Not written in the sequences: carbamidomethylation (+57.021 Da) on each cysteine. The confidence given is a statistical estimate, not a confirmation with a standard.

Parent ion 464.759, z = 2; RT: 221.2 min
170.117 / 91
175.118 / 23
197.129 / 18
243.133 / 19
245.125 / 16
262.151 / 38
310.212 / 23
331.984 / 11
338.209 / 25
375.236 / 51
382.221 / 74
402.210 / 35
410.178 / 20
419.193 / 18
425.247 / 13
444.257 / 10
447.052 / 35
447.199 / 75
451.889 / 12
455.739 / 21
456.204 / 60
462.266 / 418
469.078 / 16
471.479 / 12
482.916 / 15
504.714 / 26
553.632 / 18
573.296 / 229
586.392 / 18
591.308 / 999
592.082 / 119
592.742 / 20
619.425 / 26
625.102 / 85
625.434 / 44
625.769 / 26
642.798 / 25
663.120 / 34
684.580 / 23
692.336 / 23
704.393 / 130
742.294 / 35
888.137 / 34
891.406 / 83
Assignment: [Gln->pyro-Glu]-QLIESLSR (prob. 0.99)
Elemental formula: C40H69N11O14
Cleavages seen: 6 of 7
Order not fixed by the main ion series: Q1-L2
Marked peaks:
y1+	175.12
a2+	197.13
int IE	243.13
y2-NH3+	245.13
y2+	262.15
a3+	310.21
b3+	338.21
y3+	375.24
y4-H2O+	444.26
y4+	462.27
y5-H2O+	573.30
y5+	591.31
y6+	704.39

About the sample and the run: Species sampled: Physcomitrium patens. enzyme=trypsin. Instrument for these spectra: LTQ Orbitrap Velos.